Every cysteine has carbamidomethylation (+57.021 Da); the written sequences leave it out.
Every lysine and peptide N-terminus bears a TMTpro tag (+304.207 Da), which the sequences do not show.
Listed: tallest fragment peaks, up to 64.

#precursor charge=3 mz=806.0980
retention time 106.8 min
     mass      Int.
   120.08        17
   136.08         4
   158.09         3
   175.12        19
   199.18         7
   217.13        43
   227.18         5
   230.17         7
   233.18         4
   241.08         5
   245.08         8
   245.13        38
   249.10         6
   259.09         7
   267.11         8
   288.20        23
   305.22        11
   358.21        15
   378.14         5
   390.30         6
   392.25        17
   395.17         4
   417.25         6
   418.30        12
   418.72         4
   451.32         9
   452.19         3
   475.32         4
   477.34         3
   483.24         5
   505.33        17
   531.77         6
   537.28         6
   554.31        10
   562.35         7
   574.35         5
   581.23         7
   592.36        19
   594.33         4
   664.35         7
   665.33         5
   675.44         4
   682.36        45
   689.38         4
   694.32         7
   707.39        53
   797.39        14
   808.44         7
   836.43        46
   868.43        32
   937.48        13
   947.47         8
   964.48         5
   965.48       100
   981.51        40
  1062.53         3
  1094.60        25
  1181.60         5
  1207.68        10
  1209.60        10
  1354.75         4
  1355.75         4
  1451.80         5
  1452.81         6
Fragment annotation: y1 +R (175.12), y2 +I (288.20), y3 +E (417.25), y4 +H (554.31), y5 +Q (682.36), y6 +D (797.39), y7 +A (868.43), y8 +L (981.51), y9 +I (1094.60), y10 +L (1207.68), y11 +F (1354.75), y12 +P (1451.80), b1 +S (392.25), b2 +L (505.33), b3 +S (592.36), b4 +D (707.39), b5 +E (836.43), b6 +E (965.48), b7 +P (1062.53), b8 +F (1209.60), y1-17 (158.09), y4-17 (537.28), y5-18 (664.35), y5-17 (665.33), y8-17 (964.48), b3-18 (574.35), b4-18 (689.38), b6-18 (947.47), a2 (477.34), a5 (808.44), a6 (937.48), a8 (1181.60), LI-28 internal (199.18), PF-28 internal (217.13), LI internal (227.18), EE-18 internal (241.08), DE internal (245.08), PF internal (245.13), HE-18 internal (249.10), EE internal (259.09), HE internal (267.11), PFL internal (358.21), QHE internal (395.17), ADQH internal (452.19), immonium F (120.08), whole tag (305.22), y11 M+1 (1355.75), y12 M+1 (1452.81)
Proposed peptides:
1. SLSDEEPFLILADQHEIR (secure)
PTMs: only the fixed ones
Molecular formula: C101[13C]7H171N25[15N]2O35
Calculated mass: 2415.2606 Da
Share of listed intensity explained: 89%
Backbone bonds with an ion: 17 of 17
Measured neutral mass: 2415.272 Da
Residues the ladder does not order: none

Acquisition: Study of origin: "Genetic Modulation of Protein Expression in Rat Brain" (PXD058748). Taxon: Rattus norvegicus. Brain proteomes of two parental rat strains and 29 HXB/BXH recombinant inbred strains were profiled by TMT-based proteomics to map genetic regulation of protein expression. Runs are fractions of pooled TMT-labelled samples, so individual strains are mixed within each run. Sample conditions: material: whole brain. Proteolytic enzyme: trypsin. Peptides were fragmented with HCD and the spectra were recorded on Orbitrap Fusion.